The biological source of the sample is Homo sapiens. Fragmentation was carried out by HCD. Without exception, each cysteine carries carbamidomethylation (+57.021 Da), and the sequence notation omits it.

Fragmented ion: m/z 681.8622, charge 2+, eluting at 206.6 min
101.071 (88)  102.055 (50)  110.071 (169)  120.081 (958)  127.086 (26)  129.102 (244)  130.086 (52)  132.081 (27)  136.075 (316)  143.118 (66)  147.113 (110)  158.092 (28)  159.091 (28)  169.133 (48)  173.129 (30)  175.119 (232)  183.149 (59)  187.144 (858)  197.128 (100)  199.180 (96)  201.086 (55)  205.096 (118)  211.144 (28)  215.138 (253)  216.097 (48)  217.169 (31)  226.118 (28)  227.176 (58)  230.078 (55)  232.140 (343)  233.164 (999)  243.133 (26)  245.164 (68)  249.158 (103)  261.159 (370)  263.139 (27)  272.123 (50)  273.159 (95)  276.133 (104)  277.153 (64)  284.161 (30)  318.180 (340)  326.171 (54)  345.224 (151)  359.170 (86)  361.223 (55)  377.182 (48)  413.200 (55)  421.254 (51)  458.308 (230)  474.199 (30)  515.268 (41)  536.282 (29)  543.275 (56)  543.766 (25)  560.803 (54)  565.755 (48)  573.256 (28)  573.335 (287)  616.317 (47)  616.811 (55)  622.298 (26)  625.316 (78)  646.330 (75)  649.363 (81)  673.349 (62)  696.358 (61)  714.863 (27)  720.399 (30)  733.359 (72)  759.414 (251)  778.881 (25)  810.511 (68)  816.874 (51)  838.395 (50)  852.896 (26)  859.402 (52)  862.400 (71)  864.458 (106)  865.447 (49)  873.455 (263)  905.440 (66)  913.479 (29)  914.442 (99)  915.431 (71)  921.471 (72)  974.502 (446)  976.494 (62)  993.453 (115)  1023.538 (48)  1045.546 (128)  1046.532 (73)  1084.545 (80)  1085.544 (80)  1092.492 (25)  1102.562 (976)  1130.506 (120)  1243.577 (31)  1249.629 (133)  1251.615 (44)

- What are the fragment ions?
  y1 +R	175.119
y2 +G	232.140
y3 +I	345.224
y4 +L	458.308
y5 +D	573.335
y6 +W	759.414
y7 +N	873.455
y8 +T	974.502
y9 +A	1045.546
y10 +G	1102.562
y11 +F	1249.629
y11^2	625.316
b2 +IF	261.159
b3 +G	318.180
y1-NH3	158.092
y10-H2O	1084.545
y10-NH3	1085.544
y10-NH3^2	543.275
y11-H2O^2	616.317
y11-NH3^2	616.811
a2	233.164
p-NH3^2	673.349
internal LI-CO	199.180
internal FG	205.096
internal TN	216.097
internal LI	227.176
internal FGA	276.133
internal FGAT	377.182
F immonium	120.081
W immonium	159.091

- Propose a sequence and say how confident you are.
  1. IFGATNWDLIGR - near certain